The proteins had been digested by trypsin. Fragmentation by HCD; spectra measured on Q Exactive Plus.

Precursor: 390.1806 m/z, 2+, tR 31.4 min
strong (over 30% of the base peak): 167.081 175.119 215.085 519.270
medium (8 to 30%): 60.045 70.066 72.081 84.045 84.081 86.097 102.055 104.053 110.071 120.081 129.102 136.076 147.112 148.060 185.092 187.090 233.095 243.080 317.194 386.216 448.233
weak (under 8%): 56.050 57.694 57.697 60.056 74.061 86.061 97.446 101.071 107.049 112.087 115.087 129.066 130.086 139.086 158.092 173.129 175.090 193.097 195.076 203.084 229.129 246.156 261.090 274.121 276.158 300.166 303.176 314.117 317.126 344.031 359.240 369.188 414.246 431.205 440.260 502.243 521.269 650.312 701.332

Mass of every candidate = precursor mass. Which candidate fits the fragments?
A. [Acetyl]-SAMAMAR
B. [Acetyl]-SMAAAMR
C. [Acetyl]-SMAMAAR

(C)
The b and y ion matches total 4 for A, 5 for B and 7 for C.

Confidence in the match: fairly confident
Fragment ions: 175.119 y1, 246.156 y2, 317.194 y3, 448.233 y4, 519.270 y5, 650.312 y6, 261.090 b2, 158.092 y1-NH3, 229.129 y2-NH3, 300.166 y3-NH3, 431.205 y4-NH3, 502.243 y5-NH3, 243.080 b2-H2O, 314.117 b3-H2O, 102.055 a1, 233.095 a2, 274.121 internal AMA, 60.045 imm(S), 104.053 imm(M), 112.087 imm(R-NH3)